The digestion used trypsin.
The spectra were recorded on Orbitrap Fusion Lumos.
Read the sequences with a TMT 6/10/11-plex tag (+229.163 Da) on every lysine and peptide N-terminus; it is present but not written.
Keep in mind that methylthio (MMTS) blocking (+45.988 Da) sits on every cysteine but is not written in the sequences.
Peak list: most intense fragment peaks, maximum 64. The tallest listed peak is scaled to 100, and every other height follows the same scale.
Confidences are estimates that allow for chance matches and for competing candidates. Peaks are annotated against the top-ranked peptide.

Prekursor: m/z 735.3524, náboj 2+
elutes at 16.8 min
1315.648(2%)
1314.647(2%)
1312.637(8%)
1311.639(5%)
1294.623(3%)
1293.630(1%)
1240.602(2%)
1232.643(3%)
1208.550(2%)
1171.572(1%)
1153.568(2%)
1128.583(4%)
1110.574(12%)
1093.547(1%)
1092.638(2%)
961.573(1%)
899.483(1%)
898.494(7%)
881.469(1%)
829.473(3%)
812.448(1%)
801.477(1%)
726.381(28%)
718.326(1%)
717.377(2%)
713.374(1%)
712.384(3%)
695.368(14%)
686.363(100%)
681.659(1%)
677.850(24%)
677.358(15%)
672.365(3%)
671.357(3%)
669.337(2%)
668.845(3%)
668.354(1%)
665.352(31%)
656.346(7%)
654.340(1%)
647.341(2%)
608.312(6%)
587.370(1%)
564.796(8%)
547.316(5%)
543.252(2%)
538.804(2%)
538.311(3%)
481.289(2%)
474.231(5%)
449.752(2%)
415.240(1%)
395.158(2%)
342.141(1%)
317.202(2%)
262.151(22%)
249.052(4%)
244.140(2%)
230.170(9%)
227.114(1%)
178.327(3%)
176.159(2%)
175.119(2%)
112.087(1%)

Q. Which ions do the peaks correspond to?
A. {"175.119": "y1", "262.151": "y2", "474.231": "y4", "317.202": "b1", "829.473": "b6", "415.240": "b6 2+", "1208.550": "b9", "244.140": "y2-H2O", "543.252": "y5-H3PO4", "812.448": "b6-NH3", "898.494": "b7-H3PO4", "449.752": "b7-H3PO4 2+", "1110.574": "b9-H3PO4", "801.477": "a6", "686.363": "prec-H3PO4 2+", "112.087": "Imm-R-NH3", "230.170": "tag ion"}

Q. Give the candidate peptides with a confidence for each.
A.
- SGLGRES[+79.9663]PDSR, probability 0.99

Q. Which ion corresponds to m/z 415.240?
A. m/z 415.240 is assigned as b6 2+, that is, the first 6 residues (SGLGRE), charge 2+.

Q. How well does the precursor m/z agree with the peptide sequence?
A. The calculated m/z equals 735.3510; accordingly, the error equals +1.9 ppm.

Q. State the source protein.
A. Unconventional myosin-XVIIIa (Myo18a, A0A4Y5WWJ7), residues 2144 to 2154.

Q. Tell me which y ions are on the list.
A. y1, y2 and y4.